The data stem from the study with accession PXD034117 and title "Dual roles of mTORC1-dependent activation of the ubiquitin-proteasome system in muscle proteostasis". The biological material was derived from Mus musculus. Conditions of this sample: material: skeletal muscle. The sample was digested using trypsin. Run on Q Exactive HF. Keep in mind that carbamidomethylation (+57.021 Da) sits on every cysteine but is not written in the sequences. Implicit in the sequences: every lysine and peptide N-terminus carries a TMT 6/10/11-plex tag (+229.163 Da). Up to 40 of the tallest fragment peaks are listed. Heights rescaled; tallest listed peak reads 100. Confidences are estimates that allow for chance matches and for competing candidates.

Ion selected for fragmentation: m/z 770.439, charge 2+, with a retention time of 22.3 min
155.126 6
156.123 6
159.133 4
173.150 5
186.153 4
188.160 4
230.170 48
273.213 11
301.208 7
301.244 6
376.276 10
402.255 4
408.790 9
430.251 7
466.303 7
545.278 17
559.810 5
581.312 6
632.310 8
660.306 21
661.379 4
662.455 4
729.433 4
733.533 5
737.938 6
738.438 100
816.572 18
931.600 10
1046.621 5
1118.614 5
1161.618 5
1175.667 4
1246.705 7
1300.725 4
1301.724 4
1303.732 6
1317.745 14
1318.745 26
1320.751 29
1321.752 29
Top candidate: AEDDM[Oxidation]KK, probability 0.99
Modified residues: oxidation on M5
Chemical formula: C57[13C]12H117N12[15N]3O21S
Calculated mass: 1538.8583 Da
Matched intensity: 57%
Bonds covered: 6 of 6
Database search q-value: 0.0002
Protein: Troponin T, fast skeletal muscle (Tnnt3, Q9QZ47)
Protein positions: 151-157
Precursor neutral mass: 1538.863 Da
Interpreted peaks:
738.438	precursor-CH4SO 2+
230.170	intact tag
660.306	b(4)
816.572	y(3)-CH4SO
545.278	b(3)
273.213	a(1)
376.276	y(1)
931.600	y(4)-CH4SO
632.310	a(4)
301.208	b(1)
430.251	b(2)
1046.621	y(5)-CH4SO
733.533	y(2)
402.255	a(2)
1175.667	y(6)-CH4SO